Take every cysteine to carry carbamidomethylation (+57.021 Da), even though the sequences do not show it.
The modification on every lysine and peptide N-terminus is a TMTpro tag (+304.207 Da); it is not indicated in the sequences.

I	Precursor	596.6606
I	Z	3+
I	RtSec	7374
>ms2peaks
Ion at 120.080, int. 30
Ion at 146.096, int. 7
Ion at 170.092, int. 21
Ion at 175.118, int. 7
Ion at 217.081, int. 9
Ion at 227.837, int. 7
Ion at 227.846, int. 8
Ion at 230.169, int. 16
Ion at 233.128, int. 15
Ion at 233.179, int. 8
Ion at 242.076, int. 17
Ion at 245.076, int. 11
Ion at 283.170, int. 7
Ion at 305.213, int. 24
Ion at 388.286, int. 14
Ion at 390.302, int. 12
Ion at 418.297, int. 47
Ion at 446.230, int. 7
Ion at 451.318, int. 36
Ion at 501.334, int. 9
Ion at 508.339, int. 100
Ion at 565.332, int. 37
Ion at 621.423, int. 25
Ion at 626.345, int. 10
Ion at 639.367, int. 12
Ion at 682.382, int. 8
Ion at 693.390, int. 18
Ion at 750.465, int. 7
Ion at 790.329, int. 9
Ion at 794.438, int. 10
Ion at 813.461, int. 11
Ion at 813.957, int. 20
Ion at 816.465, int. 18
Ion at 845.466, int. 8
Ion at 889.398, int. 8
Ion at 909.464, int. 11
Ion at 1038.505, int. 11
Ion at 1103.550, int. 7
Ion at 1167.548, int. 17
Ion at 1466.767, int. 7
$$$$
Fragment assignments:
217.081,internal-TD
245.076,internal-DE
305.213,tag ion
390.302,a1
418.297,b1
451.318,y1
501.334,b2-CH4SO
508.339,y2
565.332,b2
621.423,y3
693.390,b3
750.465,y4
794.438,b4
845.466,b5-CH4SO
909.464,b5
1038.505,b6
1103.550,b7-CH4SO
1167.548,b7
Possible sequences:
* IM[+15.9949]QTDEEIGK | 0.99
Elemental formula: C64[13C]14H132N14[15N]4O26S
Precursor error: -1.8 ppm
Share of listed intensity explained: 60%
Bond coverage: 9 of 9
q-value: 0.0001
Protein: Dr1-associated corepressor (DRAP1, Q14919)
Protein positions: 20-29
Organism: Homo sapiens
Order not fixed by the main ion series: none

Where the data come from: Sample from Homo sapiens. Recorded for this sample: method: TMTpro 18-plex, Orbitrap HCD MS2. Proteins were digested with trypsin. Note that fragmentation was by HCD.